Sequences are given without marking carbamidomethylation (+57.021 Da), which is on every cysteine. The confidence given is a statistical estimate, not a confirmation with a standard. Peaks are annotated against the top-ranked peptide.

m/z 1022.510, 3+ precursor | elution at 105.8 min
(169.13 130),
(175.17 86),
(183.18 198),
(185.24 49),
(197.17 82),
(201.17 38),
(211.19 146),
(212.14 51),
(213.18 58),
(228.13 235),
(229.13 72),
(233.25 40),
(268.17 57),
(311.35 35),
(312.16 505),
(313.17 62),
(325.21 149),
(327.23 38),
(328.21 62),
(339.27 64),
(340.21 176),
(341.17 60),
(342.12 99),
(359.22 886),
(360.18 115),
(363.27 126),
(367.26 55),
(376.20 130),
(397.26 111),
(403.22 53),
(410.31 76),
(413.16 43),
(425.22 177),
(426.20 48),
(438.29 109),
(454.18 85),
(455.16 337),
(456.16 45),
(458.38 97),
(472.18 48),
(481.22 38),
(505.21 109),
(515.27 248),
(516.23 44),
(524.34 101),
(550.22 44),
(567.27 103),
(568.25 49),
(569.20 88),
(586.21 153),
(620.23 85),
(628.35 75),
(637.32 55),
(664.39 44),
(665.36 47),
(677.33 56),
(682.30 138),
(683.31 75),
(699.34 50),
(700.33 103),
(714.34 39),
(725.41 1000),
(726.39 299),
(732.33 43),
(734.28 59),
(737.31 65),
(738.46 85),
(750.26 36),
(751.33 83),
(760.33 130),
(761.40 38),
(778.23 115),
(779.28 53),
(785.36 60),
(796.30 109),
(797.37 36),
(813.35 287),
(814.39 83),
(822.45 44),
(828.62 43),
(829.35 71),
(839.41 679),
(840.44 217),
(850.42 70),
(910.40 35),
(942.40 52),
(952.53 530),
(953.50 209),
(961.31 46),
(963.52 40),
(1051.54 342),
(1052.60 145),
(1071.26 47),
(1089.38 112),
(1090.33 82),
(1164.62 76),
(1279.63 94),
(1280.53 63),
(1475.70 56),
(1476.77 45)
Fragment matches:
725.41  y7+
359.22  y3+
839.41  y8+
952.53  y9+
1051.54  y10+
726.39  y7+ isotope
813.35  b7+
515.27  y5+
228.13  b2+
840.44  y8+ isotope
953.50  y9+ isotope
325.21  b3+
1052.60  y10+ isotope
682.30  b6+
363.27  y7++
360.18  y3+ isotope
796.30  b7-NH3+ or b14++
438.29  b4+
567.27  b5+
342.12  y3-NH3+
458.38  y4+
1279.63  y12+
175.17  y1+
738.46  y14++
814.39  b7+ isotope
1164.62  y11+
683.31  b6+ isotope
628.35  y6+
1280.53  y12+ isotope
785.36  a7+
942.40  b17-H2O++
568.25  b5+ isotope
665.36  b6-NH3+
822.45  y8-NH3+
550.22  b5-NH3+
664.39  b6-H2O+
516.23  y5+ isotope
910.40  b8+
Interpretation: INPIEDMPYDEN(deam)GTPVDIVLNPLGVPSR
Estimated probability: 90%
PTMs: deamidation on N12 | Chemical formula: C135H213N33O46S | Monoisotopic mass: 3064.5063 Da | Explained intensity: 58% | Stretches of unproven order: I1-N2, Y9-T14, P15-V16, P26-S27

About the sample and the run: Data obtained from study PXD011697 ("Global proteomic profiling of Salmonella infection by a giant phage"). Sample organism: Salmonella phage SPN3US. Cells pelleted, boiled in SDS buffer, separated on 12% SDS-PAGE, each lane cut into six slices, reduced (TCEP), alkylated (iodoacetamide), trypsin digested in gel; HPLC-ESI-MS/MS on Orbitrap Fusion Lumos. Recorded for this sample: material: cells; medium: M9CA medium with glucose. Digested with trypsin. The instrument was Orbitrap Fusion Lumos. Fragment tolerance: 0.5 m/z.